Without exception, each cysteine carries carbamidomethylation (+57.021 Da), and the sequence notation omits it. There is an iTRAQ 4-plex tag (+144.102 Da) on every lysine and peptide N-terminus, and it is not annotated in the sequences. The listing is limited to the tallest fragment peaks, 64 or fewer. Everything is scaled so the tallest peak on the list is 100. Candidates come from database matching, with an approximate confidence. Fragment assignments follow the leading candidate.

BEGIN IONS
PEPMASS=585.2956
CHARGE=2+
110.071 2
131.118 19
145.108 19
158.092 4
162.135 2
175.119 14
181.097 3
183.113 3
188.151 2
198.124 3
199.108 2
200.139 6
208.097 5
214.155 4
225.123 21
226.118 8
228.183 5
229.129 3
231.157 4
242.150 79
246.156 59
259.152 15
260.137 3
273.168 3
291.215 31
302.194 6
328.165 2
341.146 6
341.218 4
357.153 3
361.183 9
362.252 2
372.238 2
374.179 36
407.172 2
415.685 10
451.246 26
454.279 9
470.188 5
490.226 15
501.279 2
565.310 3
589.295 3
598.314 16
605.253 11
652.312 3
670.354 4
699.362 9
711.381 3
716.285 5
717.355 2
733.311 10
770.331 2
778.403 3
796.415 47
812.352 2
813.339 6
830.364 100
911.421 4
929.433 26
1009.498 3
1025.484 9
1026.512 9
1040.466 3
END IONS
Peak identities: 291.215 = y1 +K, 451.246 = y2 +C, 598.314 = y3 +F, 699.362 = y4 +T, 796.415 = y5 +P, 259.152 = b1 +N, 374.179 = b2 +D, 778.403 = y5-H2O, 357.153 = b2-NH3, 231.157 = a1, 145.108 = intact tag
What it could be:
1. NDPTFCK - 0.99
Modifications: only the fixed ones
Elemental formula: C45[13C]6H80N12[15N]2O15S
Backbone bonds with an ion: 6 of 6
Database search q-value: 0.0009
From protein: Outer dynein arm-docking complex subunit 4 (Odad4, Q9D4B2)
Protein positions: 74-80
Species: Mus musculus
Residues the ladder does not order: none

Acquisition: Biological source: Mus musculus. Sample conditions: material: sperm; itraq mix: Cmtm4 knockout and wild type. Digestion enzyme: trypsin. Instrument | Q Exactive.